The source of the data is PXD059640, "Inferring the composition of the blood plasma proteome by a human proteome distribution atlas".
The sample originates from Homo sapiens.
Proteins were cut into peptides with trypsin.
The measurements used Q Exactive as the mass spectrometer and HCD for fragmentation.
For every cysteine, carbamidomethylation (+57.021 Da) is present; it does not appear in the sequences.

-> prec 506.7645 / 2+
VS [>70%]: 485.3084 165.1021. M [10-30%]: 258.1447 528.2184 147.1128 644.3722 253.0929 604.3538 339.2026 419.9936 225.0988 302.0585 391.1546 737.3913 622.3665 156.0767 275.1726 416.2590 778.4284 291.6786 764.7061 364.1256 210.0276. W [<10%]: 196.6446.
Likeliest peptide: FQDHPLQK (prob. 99%)
Bonds covered: 5 of 7 | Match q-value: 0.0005 | Protein's organism: Homo sapiens | Observed mass: 1011.514 Da | Termini: one end was not made by the enzyme | Order not fixed by the main ion series: F1-Q2, P5-L6
Fragment annotation: 147.1128 is y1, 225.0988 is int. DH-28, 253.0929 is int. DH, 258.1447 is y2-17, 275.1726 is y2, 339.2026 is int. PLQ, 391.1546 is b3, 485.3084 is y4, 528.2184 is b4, 622.3665 is y5, 737.3913 is y6